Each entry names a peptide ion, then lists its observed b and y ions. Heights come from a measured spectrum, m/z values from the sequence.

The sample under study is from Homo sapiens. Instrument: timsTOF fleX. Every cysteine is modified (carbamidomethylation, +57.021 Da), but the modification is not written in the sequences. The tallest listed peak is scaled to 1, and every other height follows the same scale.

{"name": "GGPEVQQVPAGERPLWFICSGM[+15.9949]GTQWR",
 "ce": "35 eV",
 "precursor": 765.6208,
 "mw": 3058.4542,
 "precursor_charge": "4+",
 "productMz": [795.40, 851.38, 851.44, 877.91, 924.97, 938.41, 981.52, 1098.45, 1133.56],
 "intensity": [0.96, 0.60, 0.96, 0.92, 0.38, 0.88, 0.48, 0.44, 1.00],
 "label": ["b8", "y7", "b16^2", "y14^2", "b17^2", "y8", "b18^2", "y9", "b21^2"]}

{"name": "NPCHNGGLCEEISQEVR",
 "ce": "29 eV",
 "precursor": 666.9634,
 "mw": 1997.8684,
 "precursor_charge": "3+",
 "productMz": [623.24, 737.28, 850.36, 860.45, 942.92, 989.49, 1010.39, 1149.52],
 "intensity": [0.51, 0.95, 0.69, 0.65, 0.40, 1.00, 0.60, 0.65],
 "label": ["b5", "b7", "b8", "y7", "y16^2", "y8", "b9", "y9"]}

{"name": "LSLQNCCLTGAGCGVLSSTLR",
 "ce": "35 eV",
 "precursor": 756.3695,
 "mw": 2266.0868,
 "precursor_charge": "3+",
 "productMz": [832.49, 876.37, 913.42, 977.45, 989.45, 992.52, 1049.54, 1090.50, 1120.58, 1147.52, 1218.56, 1278.65],
 "intensity": [0.10, 0.10, 0.41, 0.20, 0.48, 0.92, 0.76, 0.69, 0.58, 1.00, 0.35, 0.39],
 "label": ["y8", "b7", "y17^2", "y18^2", "b8", "y9", "y10", "b9", "y11", "b10", "b11", "y13"]}

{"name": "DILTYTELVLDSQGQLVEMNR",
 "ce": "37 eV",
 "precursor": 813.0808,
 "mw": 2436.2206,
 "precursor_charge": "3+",
 "productMz": [761.40, 836.40, 865.94, 889.46, 916.46, 946.48, 949.49, 998.00, 1048.52, 1048.56, 1074.54, 1105.06, 1161.57, 1161.60, 1161.64, 1276.67],
 "intensity": [0.11, 0.09, 0.18, 0.23, 0.16, 0.68, 1.00, 0.19, 0.17, 0.77, 0.40, 0.39, 0.04, 0.36, 0.09, 0.05],
 "label": ["y6", "b7", "y15^2", "y7", "y16^2", "y8", "b8", "y17^2", "y18^2", "b9", "y9", "y19^2", "y10", "y20^2", "b10", "b11"]}

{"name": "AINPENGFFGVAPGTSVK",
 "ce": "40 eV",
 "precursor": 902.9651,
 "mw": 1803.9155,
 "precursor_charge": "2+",
 "productMz": [588.34, 843.40, 962.53, 990.47, 1047.49, 1109.60, 1146.56, 1166.62, 1217.59],
 "intensity": [0.36, 0.36, 0.72, 0.87, 0.48, 0.41, 0.16, 1.00, 0.16],
 "label": ["y6", "b8", "y10", "b9", "b10", "y11", "b11", "y12", "b12"]}

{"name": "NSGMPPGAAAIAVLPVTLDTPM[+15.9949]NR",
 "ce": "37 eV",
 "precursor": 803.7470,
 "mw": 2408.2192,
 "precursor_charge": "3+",
 "productMz": [854.38, 963.46, 967.47, 1010.55, 1062.52, 1159.58],
 "intensity": [0.20, 1.00, 0.65, 0.85, 0.43, 0.72],
 "label": ["b10", "y8", "b11", "y20^2", "y9", "y10"]}

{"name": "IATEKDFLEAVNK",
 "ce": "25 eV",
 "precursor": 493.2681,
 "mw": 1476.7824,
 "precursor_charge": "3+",
 "productMz": [805.41, 820.46, 918.49, 935.48, 1063.58],
 "intensity": [0.55, 0.30, 0.29, 1.00, 0.70],
 "label": ["b7", "y7", "b8", "y8", "y9"]}

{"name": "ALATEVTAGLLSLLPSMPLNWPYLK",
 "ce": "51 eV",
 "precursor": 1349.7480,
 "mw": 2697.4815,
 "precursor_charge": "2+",
 "productMz": [486.26, 814.43, 927.51, 1030.57, 1040.60, 1127.63],
 "intensity": [0.08, 0.09, 0.09, 0.33, 1.00, 0.31],
 "label": ["b5", "b9", "b10", "y8", "b11", "b12"]}